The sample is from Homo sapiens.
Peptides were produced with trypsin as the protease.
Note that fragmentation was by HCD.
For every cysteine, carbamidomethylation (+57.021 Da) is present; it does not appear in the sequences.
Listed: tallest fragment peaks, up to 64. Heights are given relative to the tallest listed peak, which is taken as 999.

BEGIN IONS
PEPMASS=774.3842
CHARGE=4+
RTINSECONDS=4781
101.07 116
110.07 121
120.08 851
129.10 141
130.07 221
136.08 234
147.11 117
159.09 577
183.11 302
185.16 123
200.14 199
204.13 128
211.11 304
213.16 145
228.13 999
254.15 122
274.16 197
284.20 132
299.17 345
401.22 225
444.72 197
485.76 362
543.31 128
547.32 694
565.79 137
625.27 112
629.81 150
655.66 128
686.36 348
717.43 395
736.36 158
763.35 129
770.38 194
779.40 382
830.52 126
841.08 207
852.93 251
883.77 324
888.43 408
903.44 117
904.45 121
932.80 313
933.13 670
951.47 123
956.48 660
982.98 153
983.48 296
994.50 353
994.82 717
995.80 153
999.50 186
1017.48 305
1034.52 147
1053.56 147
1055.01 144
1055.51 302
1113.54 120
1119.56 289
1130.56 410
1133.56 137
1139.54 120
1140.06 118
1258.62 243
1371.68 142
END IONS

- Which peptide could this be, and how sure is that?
  LNAFQSRPDTPYFWLQLEGPRENMGK
Estimated confidence: 99%

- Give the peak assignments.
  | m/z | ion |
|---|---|
| 228.13 | b(2)+ |
| 120.08 | imm(F) |
| 933.13 | y(23)+++ isotope |
| 956.48 | y(24)+++ |
| 159.09 | imm(W) |
| 1130.56 | b(10)+ |
| 888.43 | y(8)+ |
| 779.40 | y(13)++ |
| 994.50 | y(25)+++ |
| 686.36 | y(12)++ |
| 299.17 | b(3)+ |
| 883.77 | y(22)+++ |
| 932.80 | y(23)+++ |
| 1017.48 | y(9)+ |
| 211.11 | b(2)-NH3+ |
| 983.48 | b(25)+++ |
| 852.93 | y(14)++ |
| 1258.62 | y(11)+ |
| 136.08 | imm(Y) |
| 841.08 | y(21)+++ |
| 200.14 | a(2)+ |
| 444.72 | y(8)++ |
| 770.38 | y(13)-H2O++ |
| 982.98 | b(16)++ |
| 629.81 | y(11)++ |
| 129.10 | y(1)-H2O+ |
| 565.79 | b(10)++ |
| 204.13 | y(2)+ |
| 655.66 | y(16)+++ |
| 1113.54 | b(10)-NH3+ |
| 1139.54 | y(19)++ |
| 147.11 | y(1)+ |
| 101.07 | imm(Q) |

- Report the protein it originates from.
  Protein NYNRIN (NYNRIN, Q9P2P1), residues 39 to 64.